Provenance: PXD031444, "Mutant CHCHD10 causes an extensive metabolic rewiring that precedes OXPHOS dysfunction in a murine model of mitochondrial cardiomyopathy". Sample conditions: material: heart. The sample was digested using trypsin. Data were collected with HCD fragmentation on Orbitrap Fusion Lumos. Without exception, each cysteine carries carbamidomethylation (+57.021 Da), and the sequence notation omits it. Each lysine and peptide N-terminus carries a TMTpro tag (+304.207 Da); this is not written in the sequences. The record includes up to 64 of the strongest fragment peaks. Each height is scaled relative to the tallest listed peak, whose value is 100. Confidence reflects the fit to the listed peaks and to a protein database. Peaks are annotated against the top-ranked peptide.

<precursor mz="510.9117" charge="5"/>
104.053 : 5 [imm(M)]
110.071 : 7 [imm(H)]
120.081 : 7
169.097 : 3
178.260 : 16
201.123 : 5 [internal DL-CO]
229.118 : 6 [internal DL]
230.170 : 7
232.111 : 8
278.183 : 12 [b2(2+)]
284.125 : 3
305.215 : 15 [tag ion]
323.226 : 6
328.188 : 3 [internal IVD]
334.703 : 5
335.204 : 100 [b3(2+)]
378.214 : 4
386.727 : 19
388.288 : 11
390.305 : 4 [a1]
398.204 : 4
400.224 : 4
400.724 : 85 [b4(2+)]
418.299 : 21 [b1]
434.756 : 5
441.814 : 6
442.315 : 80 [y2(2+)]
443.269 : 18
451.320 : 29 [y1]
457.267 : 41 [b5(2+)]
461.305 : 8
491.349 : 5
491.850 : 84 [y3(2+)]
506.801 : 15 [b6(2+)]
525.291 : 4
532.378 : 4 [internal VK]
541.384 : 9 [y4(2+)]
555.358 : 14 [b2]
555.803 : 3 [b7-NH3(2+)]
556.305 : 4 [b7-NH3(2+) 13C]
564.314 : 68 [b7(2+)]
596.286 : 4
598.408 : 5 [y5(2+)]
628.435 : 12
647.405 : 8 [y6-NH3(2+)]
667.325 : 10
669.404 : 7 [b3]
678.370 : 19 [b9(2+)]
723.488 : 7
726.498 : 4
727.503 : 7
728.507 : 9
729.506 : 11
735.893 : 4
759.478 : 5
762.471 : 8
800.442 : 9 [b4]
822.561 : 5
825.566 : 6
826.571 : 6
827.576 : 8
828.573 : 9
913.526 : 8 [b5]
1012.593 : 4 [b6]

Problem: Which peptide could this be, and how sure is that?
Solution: LHNMIVDLDNVVKK (prob. 99%)